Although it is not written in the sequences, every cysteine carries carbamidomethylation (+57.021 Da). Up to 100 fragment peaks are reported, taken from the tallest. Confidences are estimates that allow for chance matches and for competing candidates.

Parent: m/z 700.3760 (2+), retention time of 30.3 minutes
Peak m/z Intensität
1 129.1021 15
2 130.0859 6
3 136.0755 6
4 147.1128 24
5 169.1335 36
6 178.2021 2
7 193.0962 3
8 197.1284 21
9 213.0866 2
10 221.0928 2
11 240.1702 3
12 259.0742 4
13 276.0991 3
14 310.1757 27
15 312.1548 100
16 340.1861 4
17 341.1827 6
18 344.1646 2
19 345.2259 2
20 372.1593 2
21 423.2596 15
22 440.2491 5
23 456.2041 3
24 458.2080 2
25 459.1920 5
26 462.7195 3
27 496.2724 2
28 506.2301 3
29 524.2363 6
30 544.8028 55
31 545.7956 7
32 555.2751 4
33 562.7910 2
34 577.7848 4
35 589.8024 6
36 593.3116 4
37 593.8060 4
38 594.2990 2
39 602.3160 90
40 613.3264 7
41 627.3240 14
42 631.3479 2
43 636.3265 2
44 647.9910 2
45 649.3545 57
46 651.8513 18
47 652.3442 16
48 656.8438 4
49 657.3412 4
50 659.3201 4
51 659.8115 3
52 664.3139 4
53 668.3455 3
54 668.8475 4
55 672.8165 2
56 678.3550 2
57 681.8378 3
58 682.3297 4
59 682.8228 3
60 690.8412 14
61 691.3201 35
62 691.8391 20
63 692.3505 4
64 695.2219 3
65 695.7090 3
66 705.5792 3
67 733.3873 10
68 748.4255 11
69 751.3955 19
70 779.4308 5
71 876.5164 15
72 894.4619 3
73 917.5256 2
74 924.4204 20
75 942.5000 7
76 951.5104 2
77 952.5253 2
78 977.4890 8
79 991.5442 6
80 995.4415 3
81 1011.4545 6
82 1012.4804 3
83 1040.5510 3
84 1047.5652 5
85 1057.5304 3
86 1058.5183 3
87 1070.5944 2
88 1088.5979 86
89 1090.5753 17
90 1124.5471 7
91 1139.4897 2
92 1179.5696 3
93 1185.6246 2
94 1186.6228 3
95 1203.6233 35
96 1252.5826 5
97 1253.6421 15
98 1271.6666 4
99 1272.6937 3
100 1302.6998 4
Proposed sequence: PVDPDKVPELYK
Confidence: 0.99
Precursor error: -1.5 ppm
Neutral mass: 1398.737 Da
Residues the ladder does not order: P8-E9
Assigned peaks:
y1 +K	147.1128
y2 +Y	310.1757
y3 +L	423.2596
y5 +PE	649.3545
y6 +V	748.4255
y7 +K	876.5164
y8 +D	991.5442
y8^2+	496.2724
y9 +P	1088.5979
y9^2+	544.8028
y10 +D	1203.6233
y10^2+	602.3160
y11 +V	1302.6998
y11^2+	651.8513
b2 +PV	197.1284
b3 +D	312.1548
b5 +PD	524.2363
b7 +KV	751.3955
b9 +PE	977.4890
b10 +L	1090.5753
b10^2+	545.7956
b11 +Y	1253.6421
b11^2+	627.3240
y1-H2O	129.1021
y1-NH3	130.0859
y5-H2O	631.3479
y9-H2O	1070.5944
y10-H2O	1185.6246
y10-H2O^2+	593.3116
y10-NH3^2+	593.8060
b7-H2O	733.3873
a2	169.1335
int. DP	213.0866
int. PEL	340.1861
int. PDK	341.1827
int. PDKV	440.2491
Y immonium	136.0755
y10-H2O iso1	1186.6228
Likely co-fragmented peptide: GYMMENRISGLK, 2+, precursor 699.85. Ions: b2 221.0928, b8 995.4415, y9 1047.5652, b10 1139.4897, b11 1252.5826

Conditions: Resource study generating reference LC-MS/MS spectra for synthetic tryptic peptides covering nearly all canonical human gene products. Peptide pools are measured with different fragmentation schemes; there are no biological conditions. Sample details: run type: standard. The experiment used HCD for fragmentation. No biological sample was used; the peptides were synthesised.